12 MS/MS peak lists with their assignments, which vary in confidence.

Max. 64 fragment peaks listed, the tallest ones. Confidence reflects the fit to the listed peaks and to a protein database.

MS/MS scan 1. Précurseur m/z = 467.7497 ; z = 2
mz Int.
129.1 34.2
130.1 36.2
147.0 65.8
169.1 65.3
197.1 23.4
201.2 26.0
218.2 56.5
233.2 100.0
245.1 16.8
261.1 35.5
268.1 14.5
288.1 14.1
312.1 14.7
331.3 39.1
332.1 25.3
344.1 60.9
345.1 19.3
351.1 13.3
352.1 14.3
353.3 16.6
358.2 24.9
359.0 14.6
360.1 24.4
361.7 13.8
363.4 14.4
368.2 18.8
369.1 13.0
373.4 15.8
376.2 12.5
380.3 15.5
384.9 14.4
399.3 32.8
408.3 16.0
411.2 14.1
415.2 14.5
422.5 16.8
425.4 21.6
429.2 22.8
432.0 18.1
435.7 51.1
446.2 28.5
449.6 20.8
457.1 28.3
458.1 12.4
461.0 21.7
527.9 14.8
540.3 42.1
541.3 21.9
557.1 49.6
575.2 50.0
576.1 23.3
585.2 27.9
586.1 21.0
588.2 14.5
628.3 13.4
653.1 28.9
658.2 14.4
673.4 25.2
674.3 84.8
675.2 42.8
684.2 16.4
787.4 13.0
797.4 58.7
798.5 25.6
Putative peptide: M(ox)LVEDIAK
Confidence: confident, 99%
Calculated mass: 933.4841 Da
Measured neutral mass: 933.485 Da
Fragment ions:
- 147.0: y1
- 218.2: y2
- 331.3: y3
- 446.2: y4
- 575.2: y5
- 288.1: y5^2
- 674.3: y6
- 787.4: y7
- 261.1: b2
- 360.1: b3
- 129.1: y1-18
- 429.2: y4-17
- 233.2: a2
- 576.1: y5 M+1
- 675.2: y6 M+1

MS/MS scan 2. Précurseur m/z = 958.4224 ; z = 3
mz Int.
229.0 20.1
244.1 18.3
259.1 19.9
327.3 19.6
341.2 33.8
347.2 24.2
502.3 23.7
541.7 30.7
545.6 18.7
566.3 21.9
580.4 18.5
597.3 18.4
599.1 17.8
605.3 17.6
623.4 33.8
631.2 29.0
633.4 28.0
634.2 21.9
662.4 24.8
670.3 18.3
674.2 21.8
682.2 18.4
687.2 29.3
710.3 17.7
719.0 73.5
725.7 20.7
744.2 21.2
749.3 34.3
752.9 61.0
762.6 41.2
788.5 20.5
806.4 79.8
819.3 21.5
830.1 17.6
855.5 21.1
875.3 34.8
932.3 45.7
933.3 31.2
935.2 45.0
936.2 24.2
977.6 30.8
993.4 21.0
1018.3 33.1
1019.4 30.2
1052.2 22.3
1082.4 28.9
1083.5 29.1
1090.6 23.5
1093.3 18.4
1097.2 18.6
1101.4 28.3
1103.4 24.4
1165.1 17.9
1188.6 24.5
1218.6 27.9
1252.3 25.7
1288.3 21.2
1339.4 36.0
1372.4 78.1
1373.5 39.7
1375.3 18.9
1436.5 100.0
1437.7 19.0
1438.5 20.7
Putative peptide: no peptide assigned
Measured neutral mass: 2872.245 Da

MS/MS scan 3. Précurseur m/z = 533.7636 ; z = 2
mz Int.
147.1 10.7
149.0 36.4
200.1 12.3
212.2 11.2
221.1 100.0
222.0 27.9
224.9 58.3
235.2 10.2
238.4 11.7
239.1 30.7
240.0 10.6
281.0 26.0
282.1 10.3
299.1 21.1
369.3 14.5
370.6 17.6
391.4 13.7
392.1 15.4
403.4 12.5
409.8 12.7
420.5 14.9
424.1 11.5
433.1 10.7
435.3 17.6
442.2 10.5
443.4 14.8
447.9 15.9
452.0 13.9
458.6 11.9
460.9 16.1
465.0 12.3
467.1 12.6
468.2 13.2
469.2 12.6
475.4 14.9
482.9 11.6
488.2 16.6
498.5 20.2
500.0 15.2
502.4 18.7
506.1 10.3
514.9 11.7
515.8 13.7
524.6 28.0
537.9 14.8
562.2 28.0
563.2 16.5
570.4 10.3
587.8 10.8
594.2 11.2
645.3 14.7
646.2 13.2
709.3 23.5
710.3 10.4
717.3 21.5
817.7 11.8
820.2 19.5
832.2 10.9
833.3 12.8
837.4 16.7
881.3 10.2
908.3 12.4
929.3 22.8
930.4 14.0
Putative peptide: not identified
Measured neutral mass: 1065.513 Da

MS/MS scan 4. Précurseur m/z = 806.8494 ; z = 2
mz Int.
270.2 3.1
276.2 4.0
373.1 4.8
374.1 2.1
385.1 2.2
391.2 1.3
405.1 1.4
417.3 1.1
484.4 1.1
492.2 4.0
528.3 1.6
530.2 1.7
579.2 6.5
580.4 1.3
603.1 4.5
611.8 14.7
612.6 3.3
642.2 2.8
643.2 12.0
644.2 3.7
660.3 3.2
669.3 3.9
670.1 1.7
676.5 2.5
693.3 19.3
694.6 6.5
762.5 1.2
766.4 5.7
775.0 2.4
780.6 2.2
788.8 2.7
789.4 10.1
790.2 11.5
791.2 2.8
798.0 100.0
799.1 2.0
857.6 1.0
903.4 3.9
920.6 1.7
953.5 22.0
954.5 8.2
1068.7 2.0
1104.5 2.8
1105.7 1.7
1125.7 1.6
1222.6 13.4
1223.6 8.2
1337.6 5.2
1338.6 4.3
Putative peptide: QM(ox)DPGDFINSSETR
Confidence: confident, 99%
Calculated mass: 1611.6835 Da
Measured neutral mass: 1611.684 Da
Fragment ions:
- 492.2: y4
- 579.2: y5
- 693.3: y6
- 953.5: y8
- 1222.6: y11
- 611.8: y11^2
- 669.3: y12^2
- 660.3: b6
- 373.1: b3-18
- 642.2: b6-18
- 643.2: b6-17
- 790.2: b7-17
- 903.4: b8-17
- 1104.5: b10-17
- 789.4: y7-17 or b7-18
- 798.0: precursor-18^2
- 580.4: y5 M+1
- 644.2: b6-17 M+1
- 791.2: b7-17 M+1
- 954.5: y8 M+1
- 1223.6: y11 M+1

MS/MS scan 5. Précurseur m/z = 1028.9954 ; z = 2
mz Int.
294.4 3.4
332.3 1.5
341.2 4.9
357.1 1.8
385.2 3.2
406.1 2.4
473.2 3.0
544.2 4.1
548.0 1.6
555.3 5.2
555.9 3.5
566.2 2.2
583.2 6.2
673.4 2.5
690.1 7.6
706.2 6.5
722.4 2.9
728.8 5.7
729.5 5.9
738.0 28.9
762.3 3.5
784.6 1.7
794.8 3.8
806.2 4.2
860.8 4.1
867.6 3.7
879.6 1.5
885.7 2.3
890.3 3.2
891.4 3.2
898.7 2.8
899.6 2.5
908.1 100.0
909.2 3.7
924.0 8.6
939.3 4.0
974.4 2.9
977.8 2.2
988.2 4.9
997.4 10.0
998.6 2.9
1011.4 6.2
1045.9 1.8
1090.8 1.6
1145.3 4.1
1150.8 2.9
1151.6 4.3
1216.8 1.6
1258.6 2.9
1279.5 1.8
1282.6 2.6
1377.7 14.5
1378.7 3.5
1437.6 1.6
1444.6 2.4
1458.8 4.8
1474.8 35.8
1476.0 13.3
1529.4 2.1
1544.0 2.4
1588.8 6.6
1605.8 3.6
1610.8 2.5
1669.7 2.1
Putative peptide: no confident match
Measured neutral mass: 2055.976 Da

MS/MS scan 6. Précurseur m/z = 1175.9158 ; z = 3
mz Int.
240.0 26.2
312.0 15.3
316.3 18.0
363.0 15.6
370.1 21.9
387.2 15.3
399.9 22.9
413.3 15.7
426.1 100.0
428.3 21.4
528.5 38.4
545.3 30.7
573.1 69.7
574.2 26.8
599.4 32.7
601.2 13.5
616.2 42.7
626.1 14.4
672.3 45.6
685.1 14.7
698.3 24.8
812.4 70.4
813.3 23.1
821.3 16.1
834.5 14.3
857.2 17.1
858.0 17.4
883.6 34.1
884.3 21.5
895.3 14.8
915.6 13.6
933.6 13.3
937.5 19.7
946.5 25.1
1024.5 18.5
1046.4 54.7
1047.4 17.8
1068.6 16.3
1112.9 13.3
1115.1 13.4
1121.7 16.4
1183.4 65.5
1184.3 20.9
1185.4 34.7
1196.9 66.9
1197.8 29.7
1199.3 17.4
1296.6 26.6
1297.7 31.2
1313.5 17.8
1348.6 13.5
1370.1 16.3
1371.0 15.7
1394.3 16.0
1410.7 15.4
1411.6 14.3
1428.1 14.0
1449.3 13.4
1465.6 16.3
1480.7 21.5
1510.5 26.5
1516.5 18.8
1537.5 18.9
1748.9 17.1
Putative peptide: (pyro)-QQADFVDLSFPTISSTGPNGAIIHYAPVPETNR
Confidence: confident, 99%
Calculated mass: 3524.7212 Da
Measured neutral mass: 3524.726 Da
Fragment ions:
- 616.2: y5
- 812.4: y7
- 883.6: y8
- 1046.4: y9
- 1183.4: y10
- 1296.6: y11
- 1480.7: y13
- 1748.9: y16
- 1196.9: y23^2
- 1370.1: y26^2
- 1428.1: y27^2
- 240.0: b2
- 426.1: b4
- 573.1: b5
- 672.3: b6
- 698.3: y6-17
- 1348.6: b26-18^2
- 574.2: b5 M+1
- 813.3: y7 M+1
- 1047.4: y9 M+1
- 1184.3: y10 M+1

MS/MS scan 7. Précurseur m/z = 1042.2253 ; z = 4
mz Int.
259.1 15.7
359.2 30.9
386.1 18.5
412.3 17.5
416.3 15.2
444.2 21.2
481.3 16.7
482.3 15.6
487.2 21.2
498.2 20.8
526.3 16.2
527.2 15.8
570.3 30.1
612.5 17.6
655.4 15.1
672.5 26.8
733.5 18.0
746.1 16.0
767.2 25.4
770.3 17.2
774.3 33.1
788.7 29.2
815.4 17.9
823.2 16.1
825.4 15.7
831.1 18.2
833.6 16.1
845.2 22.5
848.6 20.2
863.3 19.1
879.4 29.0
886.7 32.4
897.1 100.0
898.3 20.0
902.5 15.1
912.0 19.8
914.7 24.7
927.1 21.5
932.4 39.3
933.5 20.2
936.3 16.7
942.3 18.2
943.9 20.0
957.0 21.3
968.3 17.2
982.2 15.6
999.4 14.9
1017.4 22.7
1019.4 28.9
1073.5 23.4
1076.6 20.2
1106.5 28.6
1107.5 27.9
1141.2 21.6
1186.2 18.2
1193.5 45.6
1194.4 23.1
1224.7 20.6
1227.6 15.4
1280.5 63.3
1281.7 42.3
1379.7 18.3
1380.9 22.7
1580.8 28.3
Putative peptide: unknown
Measured neutral mass: 4164.872 Da

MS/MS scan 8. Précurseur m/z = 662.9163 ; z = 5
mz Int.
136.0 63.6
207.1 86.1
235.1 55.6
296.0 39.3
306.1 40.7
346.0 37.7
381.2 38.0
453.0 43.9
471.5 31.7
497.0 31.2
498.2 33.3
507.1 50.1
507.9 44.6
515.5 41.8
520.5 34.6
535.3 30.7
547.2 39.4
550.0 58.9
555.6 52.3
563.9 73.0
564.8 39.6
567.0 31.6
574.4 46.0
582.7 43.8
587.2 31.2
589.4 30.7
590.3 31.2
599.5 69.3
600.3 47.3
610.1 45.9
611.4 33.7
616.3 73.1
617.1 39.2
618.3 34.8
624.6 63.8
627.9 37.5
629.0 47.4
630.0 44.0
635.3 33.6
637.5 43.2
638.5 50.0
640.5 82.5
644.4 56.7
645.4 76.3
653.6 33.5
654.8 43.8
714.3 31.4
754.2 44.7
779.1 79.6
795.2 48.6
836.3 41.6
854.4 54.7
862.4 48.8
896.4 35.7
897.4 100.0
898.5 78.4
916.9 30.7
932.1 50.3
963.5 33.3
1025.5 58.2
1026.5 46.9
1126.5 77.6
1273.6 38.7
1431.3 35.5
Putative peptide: unknown
Measured neutral mass: 3309.545 Da

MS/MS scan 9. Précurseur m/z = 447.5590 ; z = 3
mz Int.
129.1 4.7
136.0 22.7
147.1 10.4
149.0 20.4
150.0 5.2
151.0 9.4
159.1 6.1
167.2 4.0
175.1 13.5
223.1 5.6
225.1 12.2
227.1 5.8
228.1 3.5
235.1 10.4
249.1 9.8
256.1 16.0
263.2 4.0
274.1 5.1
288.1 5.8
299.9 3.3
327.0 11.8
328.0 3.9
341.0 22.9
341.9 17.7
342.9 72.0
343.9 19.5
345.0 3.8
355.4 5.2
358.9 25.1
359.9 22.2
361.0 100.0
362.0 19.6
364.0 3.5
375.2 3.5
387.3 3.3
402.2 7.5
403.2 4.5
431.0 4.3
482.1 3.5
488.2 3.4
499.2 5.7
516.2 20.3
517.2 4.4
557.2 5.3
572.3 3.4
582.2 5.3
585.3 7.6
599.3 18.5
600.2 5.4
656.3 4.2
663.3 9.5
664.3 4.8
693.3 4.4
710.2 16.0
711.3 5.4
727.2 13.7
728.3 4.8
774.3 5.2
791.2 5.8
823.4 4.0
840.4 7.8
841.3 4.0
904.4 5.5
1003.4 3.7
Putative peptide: unknown
Measured neutral mass: 1339.655 Da

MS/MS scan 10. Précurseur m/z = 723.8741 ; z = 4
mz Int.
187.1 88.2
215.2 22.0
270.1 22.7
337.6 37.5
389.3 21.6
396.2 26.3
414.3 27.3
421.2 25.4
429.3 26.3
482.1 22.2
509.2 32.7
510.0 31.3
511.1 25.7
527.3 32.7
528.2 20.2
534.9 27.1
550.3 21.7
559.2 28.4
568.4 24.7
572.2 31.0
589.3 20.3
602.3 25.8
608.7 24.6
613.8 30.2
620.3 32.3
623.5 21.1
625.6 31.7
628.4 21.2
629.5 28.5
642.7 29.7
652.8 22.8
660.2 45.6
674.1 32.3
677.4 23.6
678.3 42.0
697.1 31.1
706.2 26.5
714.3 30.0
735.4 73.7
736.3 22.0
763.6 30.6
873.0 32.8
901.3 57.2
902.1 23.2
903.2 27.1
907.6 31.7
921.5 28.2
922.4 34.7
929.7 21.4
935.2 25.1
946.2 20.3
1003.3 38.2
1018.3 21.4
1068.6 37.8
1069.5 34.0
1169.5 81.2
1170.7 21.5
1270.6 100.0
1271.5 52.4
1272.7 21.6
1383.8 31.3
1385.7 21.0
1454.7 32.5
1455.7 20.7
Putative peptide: TLPTNTLM(ox)GFGAFAALTTFWYATRPK
Confidence: confident, 99%
Calculated mass: 2891.4680 Da
Measured neutral mass: 2891.467 Da
Fragment ions:
- 572.2: y5
- 735.4: y6
- 921.5: y7
- 1068.6: y8
- 534.9: y8^2
- 1169.5: y9
- 1270.6: y10
- 1383.8: y11
- 1454.7: y12
- 763.6: y13^2
- 901.3: y16^2
- 1003.3: y18^2
- 215.2: b2
- 527.3: b5
- 628.4: b6
- 396.2: b4-17
- 187.1: a2
- 509.2: b5-18 or y13^3
- 736.3: y6 M+1
- 1170.7: y9 M+1
- 1271.5: y10 M+1
- 1455.7: y12 M+1

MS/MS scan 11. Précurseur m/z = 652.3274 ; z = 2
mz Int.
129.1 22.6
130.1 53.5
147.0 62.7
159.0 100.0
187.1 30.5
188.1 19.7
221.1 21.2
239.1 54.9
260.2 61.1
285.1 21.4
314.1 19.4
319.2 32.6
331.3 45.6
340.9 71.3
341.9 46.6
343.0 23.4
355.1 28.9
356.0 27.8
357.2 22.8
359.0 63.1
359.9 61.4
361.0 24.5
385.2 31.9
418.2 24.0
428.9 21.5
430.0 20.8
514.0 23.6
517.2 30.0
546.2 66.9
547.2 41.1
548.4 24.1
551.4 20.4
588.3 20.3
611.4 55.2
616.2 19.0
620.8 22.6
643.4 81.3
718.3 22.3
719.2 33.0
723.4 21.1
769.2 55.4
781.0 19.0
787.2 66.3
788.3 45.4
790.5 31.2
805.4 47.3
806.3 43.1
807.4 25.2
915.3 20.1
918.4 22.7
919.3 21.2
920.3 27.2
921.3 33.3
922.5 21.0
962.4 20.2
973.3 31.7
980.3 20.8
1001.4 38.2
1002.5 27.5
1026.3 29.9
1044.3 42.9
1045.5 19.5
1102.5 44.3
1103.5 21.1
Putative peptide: HTM(ox)QTTAWALK
Confidence: confident, 99%
Calculated mass: 1302.6391 Da
Measured neutral mass: 1302.640 Da
Fragment ions:
- 147.0: y1
- 260.2: y2
- 331.3: y3
- 517.2: y4
- 588.3: y5
- 790.5: y7
- 918.4: y8
- 239.1: b2
- 514.0: b4
- 787.2: b7
- 973.3: b8
- 1044.3: b9
- 129.1: y1-18
- 314.1: y3-17
- 221.1: b2-18
- 769.2: b7-18
- 1026.3: b9-18
- 643.4: precursor-18^2
- 159.0: immonium W

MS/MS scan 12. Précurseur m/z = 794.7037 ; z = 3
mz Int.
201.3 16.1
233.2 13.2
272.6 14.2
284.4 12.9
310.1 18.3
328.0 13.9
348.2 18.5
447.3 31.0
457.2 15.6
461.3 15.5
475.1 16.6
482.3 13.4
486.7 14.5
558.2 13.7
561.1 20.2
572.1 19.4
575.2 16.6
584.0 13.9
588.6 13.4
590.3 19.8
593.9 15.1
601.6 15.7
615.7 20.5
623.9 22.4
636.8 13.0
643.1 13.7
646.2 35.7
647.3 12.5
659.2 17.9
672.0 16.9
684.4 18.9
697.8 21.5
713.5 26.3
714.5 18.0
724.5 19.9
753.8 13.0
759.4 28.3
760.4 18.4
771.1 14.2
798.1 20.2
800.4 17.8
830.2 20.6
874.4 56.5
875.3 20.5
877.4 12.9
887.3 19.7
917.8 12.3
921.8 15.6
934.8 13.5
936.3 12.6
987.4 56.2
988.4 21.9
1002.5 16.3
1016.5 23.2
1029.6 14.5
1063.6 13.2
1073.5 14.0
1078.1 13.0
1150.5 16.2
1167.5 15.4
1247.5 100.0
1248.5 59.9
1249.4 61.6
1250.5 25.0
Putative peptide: AEM(ox)VVDPETM(ox)PYLDIANQTGR
Confidence: confident, 99%
Calculated mass: 2381.0879 Da
Measured neutral mass: 2381.089 Da
Fragment ions:
- 461.3: y4
- 575.2: y5
- 646.2: y6
- 759.4: y7
- 874.4: y8
- 987.4: y9
- 1150.5: y10
- 1247.5: y11
- 697.8: y12^2
- 348.2: b3
- 447.3: b4
- 887.3: b8
- 558.2: y5-17
- 643.1: b6-18
- 1016.5: b18-18^2
- 647.3: y6 M+1
- 875.3: y8 M+1
- 1248.5: y11 M+1

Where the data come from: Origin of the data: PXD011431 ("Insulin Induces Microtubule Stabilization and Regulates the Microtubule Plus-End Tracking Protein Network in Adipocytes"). The study's record names Rattus norvegicus and Mus musculus. Fragment masses are of low resolution, good to about 0.5 m/z.